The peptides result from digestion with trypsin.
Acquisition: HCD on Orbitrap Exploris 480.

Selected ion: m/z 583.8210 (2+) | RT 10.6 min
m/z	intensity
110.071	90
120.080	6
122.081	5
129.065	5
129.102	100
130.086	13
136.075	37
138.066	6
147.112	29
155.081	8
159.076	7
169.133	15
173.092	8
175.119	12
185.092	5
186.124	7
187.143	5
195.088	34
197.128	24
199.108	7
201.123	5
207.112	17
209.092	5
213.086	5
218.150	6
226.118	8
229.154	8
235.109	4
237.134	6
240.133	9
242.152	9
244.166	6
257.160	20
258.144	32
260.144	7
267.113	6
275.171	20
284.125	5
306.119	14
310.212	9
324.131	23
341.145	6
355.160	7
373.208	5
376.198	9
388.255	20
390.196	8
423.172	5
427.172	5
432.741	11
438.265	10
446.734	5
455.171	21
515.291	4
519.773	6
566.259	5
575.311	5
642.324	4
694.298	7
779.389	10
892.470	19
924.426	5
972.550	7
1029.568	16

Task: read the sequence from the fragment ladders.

Precursor neutral mass is 1165.627 Da (m/z 583.8210, charge state 2+).

Series: y; read from: C-terminus; start: water plus a proton (19.018):
y1 147.112: +128.094 = K
y2 275.171: +128.059 = Q
y3 388.255: +113.084 = L/I
y(n) 972.550: +584.295 = a gap (residues unknown)
y(n) 1029.568: +57.018 = G
Mass difference, last y ion to MH+: 137.07 = H

Starting from a proton (1.007), the b series reads from the N-terminus:
b2 195.088: +194.081 = a gap that fits G + H (order open)
b3 324.131: +129.043 = E
b4 455.171: +131.040 = M
b(n) 779.389: +324.218 = a gap (residues unknown)
b(n) 892.470: +113.081 = L/I
The gap from the last b ion to the whole peptide (MH+, less water) is 256.15, which corresponds to a gap that fits K + Q (order open)

Putting the steps together: HGEM{324.218}LQK. This is not a full sequence. L = Leu or Ile.

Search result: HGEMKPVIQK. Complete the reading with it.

KPV accounts for the 324.218 gap (calc. 324.216).
Its calculated mass is 1165.628 Da, and the precursor gives 1165.627.

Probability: 0.99
Identified fragments:
mz,ion
110.071,imm H
129.102,y1-H2O
130.086,y1-NH3
147.112,y1
169.133,PV-CO internal
195.088,b2
197.128,PV internal
242.152,IQ internal
257.160,y2-H2O
258.144,y2-NH3
260.144,MK internal
275.171,y2
306.119,b3-H2O
310.212,PVI internal
324.131,b3
388.255,y3
390.196,b7^2+
427.172,a4
446.734,b8^2+
455.171,b4
515.291,y9^2+
575.311,parent-NH3^2+
779.389,b7
892.470,b8
972.550,y8
1029.568,y9